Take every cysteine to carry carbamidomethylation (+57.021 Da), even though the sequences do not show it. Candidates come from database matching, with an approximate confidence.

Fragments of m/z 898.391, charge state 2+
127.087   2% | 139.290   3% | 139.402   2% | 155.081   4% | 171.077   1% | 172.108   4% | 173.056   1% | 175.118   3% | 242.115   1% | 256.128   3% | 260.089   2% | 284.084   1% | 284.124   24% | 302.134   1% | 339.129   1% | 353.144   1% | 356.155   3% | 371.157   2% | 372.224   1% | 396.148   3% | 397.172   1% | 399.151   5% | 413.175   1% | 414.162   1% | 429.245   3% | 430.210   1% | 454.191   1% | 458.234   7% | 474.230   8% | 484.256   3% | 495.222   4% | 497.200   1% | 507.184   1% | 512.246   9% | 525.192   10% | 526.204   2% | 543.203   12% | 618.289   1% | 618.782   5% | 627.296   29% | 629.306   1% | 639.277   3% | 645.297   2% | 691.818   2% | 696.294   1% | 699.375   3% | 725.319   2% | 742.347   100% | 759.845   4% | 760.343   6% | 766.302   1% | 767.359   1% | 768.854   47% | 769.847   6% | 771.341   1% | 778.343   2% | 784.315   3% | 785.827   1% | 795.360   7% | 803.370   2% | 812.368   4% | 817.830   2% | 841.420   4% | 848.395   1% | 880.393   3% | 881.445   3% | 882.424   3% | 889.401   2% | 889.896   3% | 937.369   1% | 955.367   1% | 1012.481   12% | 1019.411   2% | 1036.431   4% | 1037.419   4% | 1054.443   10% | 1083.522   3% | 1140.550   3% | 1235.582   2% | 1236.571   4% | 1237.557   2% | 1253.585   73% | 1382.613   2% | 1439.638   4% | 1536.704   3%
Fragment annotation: 175.118 y1+, 474.230 y4+, 645.297 y6+, 742.347 y7+, 841.420 y8+, 1012.481 y10+, 1083.522 y11+, 1140.550 y12+, 1253.585 y13+, 627.296 y13++, 1382.613 y14+, 691.818 y14++, 1439.638 y15+, 1536.704 y16+, 768.854 y16++, 812.368 y17++, 173.056 b2+, 260.089 b3+, 414.162 b5+, 543.203 b6+, 784.315 b9+, 955.367 b11+, 1054.443 b12+, 725.319 y7-NH3+, 1235.582 y13-H2O+, 1236.571 y13-NH3+, 618.289 y13-H2O++, 618.782 y13-NH3++, 759.845 y16-H2O++, 760.343 y16-NH3++, 803.370 y17-H2O++, 339.129 b4-H2O+, 396.148 b5-H2O+, 525.192 b6-H2O+, 766.302 b9-H2O+, 937.369 b11-H2O+, 1036.431 b12-H2O+, 1037.419 b12-NH3+, 889.401 precursor-H2O++, 127.087 internal PG-CO, 155.081 internal PG, 171.077 internal P(ox)G, 242.115 internal GSP, 284.124 internal PGE, 356.155 internal P(ox)GAN, 371.157 internal SPGE, 397.172 internal PGEP(ox), 413.175 internal P(ox)GANG, 454.191 internal PGEP(ox)G, 512.246 internal P(ox)GANGV, 889.896 precursor-H2O++ iso1
Matches:
- DGSPGEP(ox)GANGVPGNP(ox)GER, 0.55
- DGSPGEP(ox)GANGVP(ox)GNPGER, 0.20

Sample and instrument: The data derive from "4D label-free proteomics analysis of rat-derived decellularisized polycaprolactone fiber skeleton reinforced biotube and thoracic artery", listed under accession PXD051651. The sample was sourced from Rattus norvegicus. The study profiles the proteins in two decellularized rat-derived scaffolds to judge their capacity to induce vascular regeneration as vascular grafts. It compares a decellularized polycaprolactone fiber skeleton reinforced biotube with decellularized thoracic artery using label-free proteomics. Experimental condition: material: decellularized polycaprolactone fiber reinforced biotube. Digestion: trypsin. Peptides were fragmented with HCD and the spectra were recorded on Orbitrap Fusion.